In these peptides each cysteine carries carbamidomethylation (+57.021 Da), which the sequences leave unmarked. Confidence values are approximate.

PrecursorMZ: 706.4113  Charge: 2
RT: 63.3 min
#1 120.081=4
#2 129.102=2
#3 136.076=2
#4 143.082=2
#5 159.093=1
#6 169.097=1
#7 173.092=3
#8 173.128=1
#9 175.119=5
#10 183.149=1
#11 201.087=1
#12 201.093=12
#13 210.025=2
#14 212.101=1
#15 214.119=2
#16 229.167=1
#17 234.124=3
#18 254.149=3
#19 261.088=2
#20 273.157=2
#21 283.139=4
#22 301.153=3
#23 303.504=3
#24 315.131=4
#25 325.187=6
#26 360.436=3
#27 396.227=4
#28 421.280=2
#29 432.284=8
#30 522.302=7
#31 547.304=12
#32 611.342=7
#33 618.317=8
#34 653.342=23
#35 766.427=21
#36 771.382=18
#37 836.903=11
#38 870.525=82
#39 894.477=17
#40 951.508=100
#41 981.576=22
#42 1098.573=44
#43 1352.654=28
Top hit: AAASLQPLIDTALK, probable, 90%
Elemental formula: C63H110N16O20 | Mass error: -0.1 ppm | Intensity explained: 31% | Bond coverage: 6 of 13 | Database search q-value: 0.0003 | From protein: Apyrase (CHLRE_06g273500v5, A0A2K3DNI0) | Protein positions: 119-132 | Observed mass: 1410.808 Da | Stretches of unproven order: L5-Q6, P7-I9, T11-K14
Fragment assignments: y1-H2O = 129.102, b2 = 143.082, b3 = 214.119, a4 = 273.157, b4-H2O = 283.139, b4 = 301.153, b5-H2O = 396.227, y4 = 432.284, y5 = 547.304, PLIDTA internal = 611.342, y8 = 870.525, y9-NH3 = 981.576

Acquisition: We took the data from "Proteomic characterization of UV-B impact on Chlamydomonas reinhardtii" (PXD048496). The biological material was derived from Chlamydomonas reinhardtii. Sample conditions: material: cells, membrane-enriched pellet; treatment: UV-B; time: 16 h; medium: High Salt Medium. The proteins underwent trypsin digestion. Instrument = Q Exactive HF.